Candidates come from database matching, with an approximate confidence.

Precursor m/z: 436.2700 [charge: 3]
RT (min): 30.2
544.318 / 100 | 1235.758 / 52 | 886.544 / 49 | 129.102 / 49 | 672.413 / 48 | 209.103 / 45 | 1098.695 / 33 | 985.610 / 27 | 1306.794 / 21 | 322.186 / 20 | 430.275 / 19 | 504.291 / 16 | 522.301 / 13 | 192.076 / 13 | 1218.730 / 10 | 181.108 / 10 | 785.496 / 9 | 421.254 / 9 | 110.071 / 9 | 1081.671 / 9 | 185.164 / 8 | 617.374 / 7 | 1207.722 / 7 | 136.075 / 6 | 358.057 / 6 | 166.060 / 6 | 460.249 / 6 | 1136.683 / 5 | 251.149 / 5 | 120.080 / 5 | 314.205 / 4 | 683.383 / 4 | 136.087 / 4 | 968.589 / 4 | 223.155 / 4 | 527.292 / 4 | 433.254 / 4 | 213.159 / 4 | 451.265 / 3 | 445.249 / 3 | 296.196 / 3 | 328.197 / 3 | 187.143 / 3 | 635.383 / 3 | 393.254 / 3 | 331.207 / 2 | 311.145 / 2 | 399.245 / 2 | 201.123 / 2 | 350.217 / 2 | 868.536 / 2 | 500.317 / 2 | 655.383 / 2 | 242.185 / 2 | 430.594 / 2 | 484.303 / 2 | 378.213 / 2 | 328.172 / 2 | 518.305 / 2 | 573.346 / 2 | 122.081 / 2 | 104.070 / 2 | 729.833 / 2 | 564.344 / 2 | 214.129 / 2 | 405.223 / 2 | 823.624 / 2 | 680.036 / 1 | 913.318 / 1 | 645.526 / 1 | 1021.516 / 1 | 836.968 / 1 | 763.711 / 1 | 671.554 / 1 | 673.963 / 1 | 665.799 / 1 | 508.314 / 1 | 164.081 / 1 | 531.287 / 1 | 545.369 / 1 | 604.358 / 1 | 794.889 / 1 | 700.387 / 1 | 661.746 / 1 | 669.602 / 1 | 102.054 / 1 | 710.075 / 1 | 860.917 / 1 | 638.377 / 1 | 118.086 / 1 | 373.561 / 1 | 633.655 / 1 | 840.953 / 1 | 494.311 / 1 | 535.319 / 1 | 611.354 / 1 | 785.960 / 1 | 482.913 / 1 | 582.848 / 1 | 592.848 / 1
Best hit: AHIVTLKNGRVV (confidence 99%)
Formula: C58H103N19O15 | Theoretical neutral mass: 1305.7881 Da | Share of listed intensity explained: 76% | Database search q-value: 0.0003 | Source protein: Attractin (ATRN, A0AAA9TUV1) | Position in protein: 591-602 | Taxon: Bos taurus | Measured neutral mass: 1305.788 Da
Fragment matches: 118.09 is y1 +V; 430.28 is y4 +GRV; 544.32 is y5 +N; 672.41 is y6 +K; 785.50 is y7 +L; 393.25 is y7^2; 886.54 is y8 +T; 985.61 is y9 +V; 1098.70 is y10 +I; 1235.76 is y11 +H; 209.10 is b2 +AH; 322.19 is b3 +I; 421.25 is b4 +V; 522.30 is b5 +T; 635.38 is b6 +L; 527.29 is y5-17; 655.38 is y6-17; 328.20 is y6-17^2; 868.54 is y8-18; 968.59 is y9-17; 484.30 is y9-18^2; 1081.67 is y10-17; 1218.73 is y11-17; 504.29 is b5-18; 617.37 is b6-18; 181.11 is a2; 430.59 is prec-17^3; 1306.79 is prec; 185.16 is internal IV-28; 201.12 is internal VT; 213.16 is internal IV; 214.13 is internal GR; 223.16 is internal HI-28; 242.19 is internal LK; 251.15 is internal HI; 296.20 is internal IVT-18; 314.21 is internal IVT; 328.17 is internal NGR; 350.22 is internal HIV; 451.27 is internal HIVT; 110.07 is imm(H)

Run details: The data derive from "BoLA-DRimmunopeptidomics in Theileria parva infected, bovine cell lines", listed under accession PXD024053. Sample organism: Bos taurus. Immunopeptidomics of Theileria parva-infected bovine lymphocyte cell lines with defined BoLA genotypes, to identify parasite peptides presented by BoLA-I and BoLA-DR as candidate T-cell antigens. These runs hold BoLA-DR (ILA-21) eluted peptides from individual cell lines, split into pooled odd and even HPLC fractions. Data were acquired on peptides that had not been treated with a protease.